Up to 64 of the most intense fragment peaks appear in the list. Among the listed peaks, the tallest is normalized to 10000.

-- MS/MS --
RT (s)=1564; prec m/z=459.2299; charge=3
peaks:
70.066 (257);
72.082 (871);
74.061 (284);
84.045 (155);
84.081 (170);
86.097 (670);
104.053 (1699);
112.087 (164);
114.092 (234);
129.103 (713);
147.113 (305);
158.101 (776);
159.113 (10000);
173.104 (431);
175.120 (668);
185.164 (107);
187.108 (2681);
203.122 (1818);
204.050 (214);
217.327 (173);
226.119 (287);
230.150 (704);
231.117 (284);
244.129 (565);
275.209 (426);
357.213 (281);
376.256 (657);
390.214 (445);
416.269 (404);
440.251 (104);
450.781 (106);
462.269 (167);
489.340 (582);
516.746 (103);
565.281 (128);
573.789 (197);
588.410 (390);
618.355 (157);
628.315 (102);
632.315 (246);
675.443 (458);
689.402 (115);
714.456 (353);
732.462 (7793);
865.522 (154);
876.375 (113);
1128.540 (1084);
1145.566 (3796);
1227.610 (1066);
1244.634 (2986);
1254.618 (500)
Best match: MVIREDNQTNR, 99%
Modified residues: none; Mass error: +0.3 ppm; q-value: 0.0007; Protein: Guanine nucleotide-binding protein G(s) subunit alpha isoforms short (GNAS, P63092); Taxon: Homo sapiens; Observed mass: 1374.668 Da
What each peak is: 1145.57 is y9; 1244.63 is y10; 203.12 is a2; 104.05 is imm(M); 1128.54 is y9-NH3; 1227.61 is y10-NH3; 72.08 is imm(V); 86.10 is imm(L/I); 175.12 is y1; 390.21 is y3; 74.06 is imm(T); 231.12 is b2; 632.32 is y5; 112.09 is imm(R-NH3); 84.05 is imm(E-H2O); 876.38 is y7; 516.75 is y8²⁺
Likely also present: SVGSVITKK/2 at m/z 459.78, with 147.11 is y1; 187.11 is b2; 244.13 is b3; 275.21 is y2; 376.26 is y3; 489.34 is y4; 588.41 is y5; 675.44 is y6; 732.46 is y7

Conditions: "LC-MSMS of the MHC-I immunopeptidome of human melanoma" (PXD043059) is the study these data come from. The sample analysed here came from Homo sapiens. Conditions of this sample: extract: MHC class I immunoprecipitated peptides. No protease was used to prepare these peptides. Acquisition was done on orbitrap.